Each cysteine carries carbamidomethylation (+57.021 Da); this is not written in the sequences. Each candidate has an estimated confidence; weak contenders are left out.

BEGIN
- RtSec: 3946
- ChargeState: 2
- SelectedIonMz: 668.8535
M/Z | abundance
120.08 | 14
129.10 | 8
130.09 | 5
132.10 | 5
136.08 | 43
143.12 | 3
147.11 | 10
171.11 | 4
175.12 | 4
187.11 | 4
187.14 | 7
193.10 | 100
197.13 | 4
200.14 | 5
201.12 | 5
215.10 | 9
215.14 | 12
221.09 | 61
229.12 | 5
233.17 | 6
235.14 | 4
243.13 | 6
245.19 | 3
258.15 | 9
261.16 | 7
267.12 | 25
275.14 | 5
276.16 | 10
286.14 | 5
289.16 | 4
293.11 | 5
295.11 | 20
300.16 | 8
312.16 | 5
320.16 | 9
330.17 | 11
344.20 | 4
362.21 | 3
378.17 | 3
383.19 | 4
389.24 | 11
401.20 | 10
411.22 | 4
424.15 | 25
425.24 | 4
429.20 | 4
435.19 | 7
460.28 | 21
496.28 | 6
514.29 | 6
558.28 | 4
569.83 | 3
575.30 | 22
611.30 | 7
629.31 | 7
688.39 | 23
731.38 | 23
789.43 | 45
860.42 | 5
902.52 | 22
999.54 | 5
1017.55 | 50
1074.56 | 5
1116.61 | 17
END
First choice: GYVDLTIDALEK
Estimated probability: 99%
Molecular formula: C60H97N13O21 | Monoisotopic mass: 1335.6922 Da | Precursor error: +0.2 ppm | Explained intensity: 72% | Cleavages seen: 10 of 11 | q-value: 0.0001 | Protein match: 3-phosphoshikimate 1-carboxyvinyltransferase (aroA, A0A857DH14) | Residues: 198-209 | Protein's organism: Dehalobacter restrictus | Observed mass: 1335.692 Da | Order not shown by the fragments: G1-Y2
Labelled peaks:
- 147.11: y1 +K
- 276.16: y2 +E
- 389.24: y3 +L
- 460.28: y4 +A
- 575.30: y5 +D
- 688.39: y6 +I
- 789.43: y7 +T
- 902.52: y8 +L
- 1017.55: y9 +D
- 1116.61: y10 +V
- 221.09: b2 +GY
- 320.16: b3 +V
- 435.19: b4 +D
- 129.10: y1-H2O
- 130.09: y1-NH3
- 258.15: y2-H2O
- 558.28: y5-NH3
- 999.54: y9-H2O
- 193.10: a2
- 187.11: internal VD-CO
- 187.14: internal LT-CO
- 197.13: internal LT-H2O
- 201.12: internal DL-CO
- 215.10: internal VD
- 215.14: internal LT
- 229.12: internal DL
- 243.13: internal LE
- 300.16: internal IDA
- 312.16: internal DLT-H2O
- 330.17: internal DLT
- 378.17: internal YVD
- 401.20: internal TIDA
- 429.20: internal DALE
- 136.08: immonium Y
Further peaks fit a co-eluting peptide: LFTLEPGGFTPR (2+, m/z 667.86): y1 175.12, b2 261.16, b3 362.21, y7 731.38, y8 860.42, y10 1074.56

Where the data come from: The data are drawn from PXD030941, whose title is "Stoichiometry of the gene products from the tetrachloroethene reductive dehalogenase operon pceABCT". Species: Dehalobacter restrictus. Protease used: trypsin. Fragmentation: HCD; instrument: Orbitrap Exploris 480.